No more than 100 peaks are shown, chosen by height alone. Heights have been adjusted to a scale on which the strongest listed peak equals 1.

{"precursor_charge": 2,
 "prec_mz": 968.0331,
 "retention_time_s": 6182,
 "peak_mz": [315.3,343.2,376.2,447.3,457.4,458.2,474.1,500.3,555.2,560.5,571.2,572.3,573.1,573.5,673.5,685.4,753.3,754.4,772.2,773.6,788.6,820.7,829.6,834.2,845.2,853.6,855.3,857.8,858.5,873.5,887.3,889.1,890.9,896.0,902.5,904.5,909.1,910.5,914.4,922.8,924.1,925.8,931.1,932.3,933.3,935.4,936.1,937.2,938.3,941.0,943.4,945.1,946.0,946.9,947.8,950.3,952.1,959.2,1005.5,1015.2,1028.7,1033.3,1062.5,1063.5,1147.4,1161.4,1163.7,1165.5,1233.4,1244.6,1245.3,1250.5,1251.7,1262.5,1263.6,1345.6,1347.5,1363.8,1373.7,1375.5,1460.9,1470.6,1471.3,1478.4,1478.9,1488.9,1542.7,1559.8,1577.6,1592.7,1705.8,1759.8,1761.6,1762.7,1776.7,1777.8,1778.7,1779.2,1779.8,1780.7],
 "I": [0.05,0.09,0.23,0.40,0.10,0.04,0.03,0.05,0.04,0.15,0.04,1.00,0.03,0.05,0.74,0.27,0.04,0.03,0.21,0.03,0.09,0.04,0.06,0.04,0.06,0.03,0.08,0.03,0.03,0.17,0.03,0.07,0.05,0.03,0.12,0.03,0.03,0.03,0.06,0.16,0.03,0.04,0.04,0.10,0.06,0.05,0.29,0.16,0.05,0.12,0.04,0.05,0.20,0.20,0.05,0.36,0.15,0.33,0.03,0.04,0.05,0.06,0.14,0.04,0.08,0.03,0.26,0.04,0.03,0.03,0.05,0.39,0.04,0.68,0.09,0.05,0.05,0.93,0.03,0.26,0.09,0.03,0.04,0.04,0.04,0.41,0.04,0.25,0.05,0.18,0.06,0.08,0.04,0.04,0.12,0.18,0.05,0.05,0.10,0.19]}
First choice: (+229.16)-LNDLSTC(+57.02)NDLIAK(+229.16) (prob. 99%)
Modifications: a TMT 6/10/11-plex tag on the N-terminus, carbamidomethylation on C7 and a TMT 6/10/11-plex tag on K13; Calculated monoisotopic mass: 1934.0549 Da; Error: -1.7 ppm; Cleavages seen: 12 of 12; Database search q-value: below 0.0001; Source protein: Oxysterol-binding protein 2 (Osbp2, Q5QNQ6); Location: 311-323; Species: Mus musculus; Observed mass: 1934.052 Da; Stretches of unproven order: none
Fragment annotation: 315.3 [a1] | 343.2 [b1] | 376.2 [y1] | 447.3 [y2] | 457.4 [b2] | 458.2 [b2 iso1] | 555.2 [b3-17] | 560.5 [y3] | 572.3 [b3] | 573.1 [b3 iso1] | 673.5 [y4] | 685.4 [b4] | 772.2 [b5] | 788.6 [y5] | 855.3 [b6-18] | 873.5 [b6] | 902.5 [y6] | 959.2 [prec-18^2] | 1005.5 [a7] | 1033.3 [b7] | 1062.5 [y7] | 1063.5 [y7 iso1] | 1147.4 [b8] | 1163.7 [y8] | 1244.6 [b9-18] | 1250.5 [y9] | 1251.7 [y9 iso1] | 1262.5 [b9] | 1263.6 [b9 iso1] | 1345.6 [y10-18] | 1363.8 [y10] | 1375.5 [b10] | 1470.6 [b11-18] | 1478.9 [y11] | 1488.9 [b11] | 1542.7 [b12-17] | 1559.8 [b12] | 1592.7 [y12]

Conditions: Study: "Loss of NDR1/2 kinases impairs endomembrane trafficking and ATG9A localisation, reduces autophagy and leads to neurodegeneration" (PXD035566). The sample originates from Mus musculus. Sample details: strain: C57BL/6J background; material: hippocampus; time: postnatal day 20; extract: total proteome (phospho-enrichment flow-through), high-pH reversed-phase fraction; tmt mix: 5 control and 5 Ndr1/2 double knockout hippocampi; fraction: high-pH fraction 4. Enzyme: trypsin. Mass spectrometer Orbitrap Eclipse, fragmentation CID. Fragments were measured at unit resolution, so match them within 0.5 m/z.